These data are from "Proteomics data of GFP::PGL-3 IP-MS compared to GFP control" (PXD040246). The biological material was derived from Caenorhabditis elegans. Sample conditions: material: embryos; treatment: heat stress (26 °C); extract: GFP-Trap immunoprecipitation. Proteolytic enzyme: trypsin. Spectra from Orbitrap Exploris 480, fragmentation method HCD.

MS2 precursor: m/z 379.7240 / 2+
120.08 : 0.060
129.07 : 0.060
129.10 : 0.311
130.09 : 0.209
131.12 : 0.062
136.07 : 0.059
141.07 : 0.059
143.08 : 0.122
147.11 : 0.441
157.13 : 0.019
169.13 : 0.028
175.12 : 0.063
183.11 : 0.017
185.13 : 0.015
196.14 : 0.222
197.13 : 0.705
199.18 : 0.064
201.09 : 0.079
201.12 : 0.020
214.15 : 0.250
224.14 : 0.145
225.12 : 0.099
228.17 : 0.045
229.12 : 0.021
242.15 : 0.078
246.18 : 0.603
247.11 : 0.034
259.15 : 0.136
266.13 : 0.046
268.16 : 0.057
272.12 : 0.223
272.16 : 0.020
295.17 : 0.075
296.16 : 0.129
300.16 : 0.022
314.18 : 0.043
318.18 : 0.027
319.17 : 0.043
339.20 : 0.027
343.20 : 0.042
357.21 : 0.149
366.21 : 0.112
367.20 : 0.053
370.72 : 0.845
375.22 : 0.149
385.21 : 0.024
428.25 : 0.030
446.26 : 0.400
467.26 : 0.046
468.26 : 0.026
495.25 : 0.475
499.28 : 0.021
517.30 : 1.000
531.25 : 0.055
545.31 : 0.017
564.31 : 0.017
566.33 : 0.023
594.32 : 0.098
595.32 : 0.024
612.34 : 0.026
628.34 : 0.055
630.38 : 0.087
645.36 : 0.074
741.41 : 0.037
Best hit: QLAAEVK
Reliability: firm
Molecular formula: C33H59N9O11
Calculated mass: 757.4334 Da
Explained intensity: 76%
Bond coverage: 6 of 6
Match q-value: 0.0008
Protein match: Helicase ATP-binding domain-containing protein (drh-3, Q93413)
Position in protein: 913-919
Observed mass: 757.433 Da
Peaks accounted for:
y1-H2O: 129.10
y1-NH3: 130.09
int AA: 143.08
y1: 147.11
int LA-CO: 157.13
int LA: 185.13
int AE: 201.09
int EV-CO: 201.12
a2: 214.15
b2-H2O: 224.14
b2-NH3: 225.12
y2-H2O: 228.17
int EV: 229.12
b2: 242.15
y2: 246.18
y5²⁺: 259.15
int AAE: 272.12
b3-H2O: 295.17
b3-NH3: 296.16
int AEV: 300.16
y3-H2O: 357.21
b4-H2O: 366.21
b4-NH3: 367.20
prec-H2O²⁺: 370.72
y3: 375.22
int LAAE: 385.21
y4-H2O: 428.25
y4: 446.26
b5-H2O: 495.25
y5-H2O: 499.28
y5: 517.30
b6-H2O: 594.32
b6: 612.34
y6: 630.38